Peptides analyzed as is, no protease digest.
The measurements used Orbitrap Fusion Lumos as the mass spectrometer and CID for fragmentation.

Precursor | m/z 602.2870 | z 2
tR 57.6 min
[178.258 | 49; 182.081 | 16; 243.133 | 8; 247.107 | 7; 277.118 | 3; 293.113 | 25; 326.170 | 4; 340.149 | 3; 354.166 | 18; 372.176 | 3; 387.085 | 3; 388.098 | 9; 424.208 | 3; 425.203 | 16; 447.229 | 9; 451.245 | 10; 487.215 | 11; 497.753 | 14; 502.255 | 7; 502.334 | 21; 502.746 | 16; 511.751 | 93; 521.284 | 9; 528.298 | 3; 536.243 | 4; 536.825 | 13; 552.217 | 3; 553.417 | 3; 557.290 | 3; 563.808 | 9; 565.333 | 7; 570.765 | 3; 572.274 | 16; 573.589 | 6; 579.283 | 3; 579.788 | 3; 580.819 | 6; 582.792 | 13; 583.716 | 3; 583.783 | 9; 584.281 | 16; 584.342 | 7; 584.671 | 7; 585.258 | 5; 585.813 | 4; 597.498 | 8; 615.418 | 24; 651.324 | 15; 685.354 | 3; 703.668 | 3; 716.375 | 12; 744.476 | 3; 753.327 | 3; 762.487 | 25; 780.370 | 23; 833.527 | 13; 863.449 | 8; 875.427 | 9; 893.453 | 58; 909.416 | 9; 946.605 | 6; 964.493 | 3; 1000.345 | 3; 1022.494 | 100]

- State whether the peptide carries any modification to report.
  No modification to report.

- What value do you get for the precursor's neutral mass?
  1202.559 Da, calculated as (m/z − 1.00728) × 2.

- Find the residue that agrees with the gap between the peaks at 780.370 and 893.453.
  The distance between the peaks is 113.083, which fits the residue mass of leucine or isoleucine (L/I), 113.084.

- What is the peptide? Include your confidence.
  FFRAEELEY
Probability: 99%

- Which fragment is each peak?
  182.08,y1
424.21,y3
753.33,y6
451.25,b3
651.32,b5
326.17,b5++
780.37,b6
893.45,b7
447.23,b7++
1022.49,b8
511.75,b8++
293.11,y2-H2O
502.75,b8-H2O++
243.13,int EL
354.17,int EEL-H2O
372.18,int EEL